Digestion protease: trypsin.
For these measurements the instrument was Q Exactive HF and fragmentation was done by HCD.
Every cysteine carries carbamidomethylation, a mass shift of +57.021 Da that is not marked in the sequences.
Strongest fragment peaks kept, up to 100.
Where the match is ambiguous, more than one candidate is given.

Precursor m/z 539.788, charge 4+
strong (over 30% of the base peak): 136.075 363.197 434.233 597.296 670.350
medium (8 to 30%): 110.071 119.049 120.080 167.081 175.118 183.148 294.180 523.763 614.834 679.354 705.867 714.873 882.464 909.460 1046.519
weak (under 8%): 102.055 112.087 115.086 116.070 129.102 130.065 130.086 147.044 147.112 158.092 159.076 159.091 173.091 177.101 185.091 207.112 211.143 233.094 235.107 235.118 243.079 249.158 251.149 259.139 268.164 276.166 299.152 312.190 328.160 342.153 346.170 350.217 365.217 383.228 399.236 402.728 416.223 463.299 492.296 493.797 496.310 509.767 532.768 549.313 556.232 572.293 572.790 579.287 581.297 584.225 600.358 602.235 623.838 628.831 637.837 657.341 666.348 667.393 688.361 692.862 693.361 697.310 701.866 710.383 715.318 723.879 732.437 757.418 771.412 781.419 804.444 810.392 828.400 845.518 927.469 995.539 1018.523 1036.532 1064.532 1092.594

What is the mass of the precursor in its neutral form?
2155.123 Da. Working: subtract the proton mass 1.00728 from the m/z, then multiply by 4.

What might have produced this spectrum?
EMGFHLIVHPLTALYASTR
Posterior probability: 0.99

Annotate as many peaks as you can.
y1 = 175.12, y2 = 276.17, y3 = 363.20, y4 = 434.23, y5 = 597.30, y5++ = 299.15, y6 = 710.38, y7 = 781.42, y8 = 882.46, y9 = 995.54, y10 = 1092.59, b5 = 602.24, b6 = 715.32, b7 = 828.40, b8 = 927.47, b9 = 1064.53, b9++ = 532.77, b10++ = 581.30, b11++ = 637.84, b12++ = 688.36, b13++ = 723.88, y1-NH3 = 158.09, y2-NH3 = 259.14, y3-NH3 = 346.17, y4-H2O = 416.22, y5-H2O = 579.29, y6-NH3 = 693.36, b2-H2O = 243.08, b5-H2O = 584.23, b6-H2O = 697.31, b7-H2O = 810.39, b8-H2O = 909.46, b9-H2O = 1046.52, b9-H2O++ = 523.76, b10-H2O++ = 572.29, b11-H2O++ = 628.83, b12-H2O++ = 679.35, b13-H2O++ = 714.87, b14-H2O++ = 771.41, a1 = 102.06, a2 = 233.09, a9 = 1036.53, internal AS = 159.08, internal TA = 173.09, internal PL-CO = 183.15, internal YA-CO = 207.11, internal PL = 211.14, internal YA = 235.11, internal HP = 235.12, internal HL = 251.15, internal PLT-H2O = 294.18, internal PLT = 312.19, internal GFH = 342.15, internal IVH = 350.22, internal PLTA = 383.23, internal HLIV = 463.30, internal PLTAL = 496.31, immonium H = 110.07, immonium R-NH3 = 112.09, immonium F = 120.08, immonium Y = 136.08, b10-H2O++ isotope = 572.79

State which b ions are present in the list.
b5, b6, b7, b8, b9, b10, b11, b12 and b13.